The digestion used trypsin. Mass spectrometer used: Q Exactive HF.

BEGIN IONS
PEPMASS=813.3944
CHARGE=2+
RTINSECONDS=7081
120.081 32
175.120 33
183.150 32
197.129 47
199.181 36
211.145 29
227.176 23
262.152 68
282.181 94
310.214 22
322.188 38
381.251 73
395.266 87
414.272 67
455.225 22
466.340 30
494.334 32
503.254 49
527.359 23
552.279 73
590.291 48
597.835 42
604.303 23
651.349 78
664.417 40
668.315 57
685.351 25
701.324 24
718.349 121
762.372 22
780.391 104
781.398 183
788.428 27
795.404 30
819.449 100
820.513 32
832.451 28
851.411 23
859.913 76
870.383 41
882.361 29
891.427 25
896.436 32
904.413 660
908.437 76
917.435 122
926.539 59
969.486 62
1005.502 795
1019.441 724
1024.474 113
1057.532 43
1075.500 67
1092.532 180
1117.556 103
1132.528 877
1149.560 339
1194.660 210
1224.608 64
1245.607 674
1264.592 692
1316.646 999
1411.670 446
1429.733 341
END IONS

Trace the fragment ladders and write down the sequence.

With m/z 813.3944 and charge 2+, the precursor has a neutral mass of 1624.774 Da.

The y series goes from the C-terminus, and its starting value is water plus a proton (19.018):
y1 175.120: +156.102 = R
y2 322.188: +147.068 = F
y4 552.279: +230.091 = a gap that could be E + T, or M + V
y5 651.349: +99.070 = V
y6 780.391: +129.042 = E
y7 908.437: +128.046 = Q
y8 1005.502: +97.065 = P
y9 1092.532: +87.030 = S
y10 1149.560: +57.028 = G
y11 1264.592: +115.032 = a gap consistent with D
y12 1411.670: +147.078 = F
The last y ion falls 214.11 short of MH+, which corresponds to a gap that could be D + V

Sequence with mass gaps: (214.11 Da)F(115.032 Da)GSPQEV(230.091 Da)FR.

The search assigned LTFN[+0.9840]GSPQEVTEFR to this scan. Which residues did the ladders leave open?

- LT: calculated 214.132, observed 214.11
- N[+0.9840]: calculated 115.027, observed 115.032
- TE: calculated 230.090, observed 230.091
Its calculated mass is 1624.773 Da, and the precursor gives 1624.774.

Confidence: 0.99
Fragment annotation:
120.08,immonium F
175.12,y1
197.13,b2-H2O
322.19,y2
503.25,y8++
552.28,y4
651.35,y5
701.32,b7-NH3
718.35,b7
762.37,y6-H2O
780.39,y6
891.43,y7-NH3
908.44,y7
1005.50,y8
1075.50,y9-NH3
1092.53,y9
1132.53,y10-NH3
1149.56,y10
1264.59,y11
1411.67,y12